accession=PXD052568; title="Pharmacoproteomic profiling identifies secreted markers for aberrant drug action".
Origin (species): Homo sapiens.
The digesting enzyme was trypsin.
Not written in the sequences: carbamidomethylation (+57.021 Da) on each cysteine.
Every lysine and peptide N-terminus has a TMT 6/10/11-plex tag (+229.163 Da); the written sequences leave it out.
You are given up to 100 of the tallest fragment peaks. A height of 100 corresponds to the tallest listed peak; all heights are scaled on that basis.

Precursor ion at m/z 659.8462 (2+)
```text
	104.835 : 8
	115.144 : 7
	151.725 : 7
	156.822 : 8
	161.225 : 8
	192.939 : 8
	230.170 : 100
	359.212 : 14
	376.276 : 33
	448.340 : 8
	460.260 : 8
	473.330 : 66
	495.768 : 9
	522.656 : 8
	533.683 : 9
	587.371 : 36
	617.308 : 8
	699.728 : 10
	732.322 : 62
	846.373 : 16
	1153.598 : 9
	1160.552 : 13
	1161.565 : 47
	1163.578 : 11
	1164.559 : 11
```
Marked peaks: 230.17 [intact tag] | 359.21 [b1] | 376.28 [y1] | 460.26 [a2] | 473.33 [y2] | 587.37 [y3] | 617.31 [b3] | 732.32 [b4] | 846.37 [b5]
Interpretation: EEEDNPK
Chance of being right: 99%
Modifications: only the fixed ones
Formula: C50[13C]8H93N11[15N]2O21
Monoisotopic mass: 1317.6818 Da
Matched intensity: 65%
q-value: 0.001
From protein: Cleavage and polyadenylation specificity factor subunit 1 (CPSF1, Q10570)
Residues: 545-551
Precursor neutral mass: 1317.678 Da
Stretches of unproven order: none